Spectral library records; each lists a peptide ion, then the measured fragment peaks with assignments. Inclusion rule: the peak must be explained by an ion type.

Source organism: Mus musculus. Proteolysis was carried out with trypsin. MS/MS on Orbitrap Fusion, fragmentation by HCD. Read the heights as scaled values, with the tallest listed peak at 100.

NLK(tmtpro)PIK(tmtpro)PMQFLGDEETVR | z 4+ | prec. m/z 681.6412
305.215 100 (tag ion)
200.139 72 (a2)
805.370 66 (y7)
643.447 55 (internal LK(tmtpro)P)
1032.561 54 (y15++)
1421.675 48 (y12)
330.723 44 (b3++)
1065.523 44 (y9)
633.321 38 (y5)
660.438 35 (b3)
651.943 34 (b6++)
228.135 34 (b2)
918.454 32 (y8)
927.493 32 (y13++)
211.108 31 (b2-NH3)
357.159 20 (internal PMQ)
322.209 20 (b3-NH3++)
1193.580 18 (y10)
175.119 18 (y1)
1048.500 16 (y9-NH3)
375.236 10 (y3)
504.279 10 (y4)
1176.552 8 (y10-NH3)
Certainty: firm